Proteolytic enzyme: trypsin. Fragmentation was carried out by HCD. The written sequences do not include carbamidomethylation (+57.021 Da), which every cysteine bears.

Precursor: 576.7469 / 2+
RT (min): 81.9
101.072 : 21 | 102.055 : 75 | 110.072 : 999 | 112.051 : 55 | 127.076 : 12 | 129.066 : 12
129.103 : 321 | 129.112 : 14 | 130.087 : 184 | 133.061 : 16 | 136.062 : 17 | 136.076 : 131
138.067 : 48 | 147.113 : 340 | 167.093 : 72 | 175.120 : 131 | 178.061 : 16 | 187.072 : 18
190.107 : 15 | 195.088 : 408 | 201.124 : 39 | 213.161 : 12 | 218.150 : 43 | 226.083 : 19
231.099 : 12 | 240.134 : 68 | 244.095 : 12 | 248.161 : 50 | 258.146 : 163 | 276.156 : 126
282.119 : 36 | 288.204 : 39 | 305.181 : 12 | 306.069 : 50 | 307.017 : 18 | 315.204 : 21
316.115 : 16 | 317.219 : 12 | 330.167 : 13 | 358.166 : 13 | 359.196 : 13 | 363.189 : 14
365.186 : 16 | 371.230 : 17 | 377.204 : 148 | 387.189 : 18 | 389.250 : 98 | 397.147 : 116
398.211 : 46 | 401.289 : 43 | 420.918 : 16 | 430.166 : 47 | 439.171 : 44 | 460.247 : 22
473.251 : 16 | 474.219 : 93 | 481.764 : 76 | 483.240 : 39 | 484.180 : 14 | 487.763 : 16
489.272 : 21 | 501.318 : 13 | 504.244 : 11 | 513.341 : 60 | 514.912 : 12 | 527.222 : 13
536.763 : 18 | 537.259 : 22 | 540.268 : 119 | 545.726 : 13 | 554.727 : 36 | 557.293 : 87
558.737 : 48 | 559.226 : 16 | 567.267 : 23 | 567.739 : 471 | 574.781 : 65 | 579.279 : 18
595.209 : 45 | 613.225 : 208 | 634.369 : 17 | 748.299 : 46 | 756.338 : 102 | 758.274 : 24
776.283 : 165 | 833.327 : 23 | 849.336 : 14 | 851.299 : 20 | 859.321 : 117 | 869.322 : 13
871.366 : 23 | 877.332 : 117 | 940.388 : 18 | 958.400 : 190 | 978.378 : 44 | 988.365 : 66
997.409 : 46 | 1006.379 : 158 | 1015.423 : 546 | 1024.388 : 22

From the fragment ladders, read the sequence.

The precursor, m/z 576.7469 with charge state 2+, has neutral mass 1151.479 Da.

y ions read from the C-terminal end; the starting point is water plus a proton (19.018):
y1 147.113: +128.095 = K
y2 276.156: +129.043 = E
y3 377.204: +101.048 = T
y4 540.268: +163.064 = Y
y6 756.338: +216.070 = a mass that would fit D + T, or E + S
y7 871.366: +115.028 = D
y8 958.400: +87.034 = S
y9 1015.423: +57.023 = G
From the last y ion to the whole peptide (MH+): 137.06 = H

b-ion ladder, read starting at the N-terminus, from a single proton (1.007):
b2 195.088: +194.081 = a mass that would fit G + H
b3 282.119: +87.031 = S
b4 397.147: +115.028 = D
b5 484.180: +87.033 = S
b6 613.225: +129.045 = E
b7 776.283: +163.058 = Y
b8 877.332: +101.049 = T
b9 1006.379: +129.047 = E
Beyond the last b ion, up to the whole peptide (MH+, less water): 128.10 = K

Match: HGSDSEYTEK, calculated mass 1151.473 Da.

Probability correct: 99%
Matched peaks: 110.072 is immonium H, 1015.423 is y9, 567.739 is p-H2O 2+, 195.088 is b2, 147.113 is y1, 129.103 is y1-H2O, 613.225 is b6, 958.400 is y8, 130.087 is y1-NH3, 776.283 is b7, 258.146 is y2-H2O, 1006.379 is b9, 377.204 is y3, 136.076 is immonium Y, 276.156 is y2, 540.268 is y4, 859.321 is b8-H2O, 877.332 is b8, 397.147 is b4, 756.338 is y6, 102.055 is immonium E, 167.093 is a2, 988.365 is b9-H2O, 430.166 is b8-H2O 2+, 997.409 is y9-H2O, 595.209 is b6-H2O, 978.378 is a9, 439.171 is b8 2+, 282.119 is b3, 758.274 is b7-H2O, 871.366 is y7, 940.388 is y8-H2O, 849.336 is a8, 484.180 is b5, 359.196 is y3-H2O, 231.099 is int. TE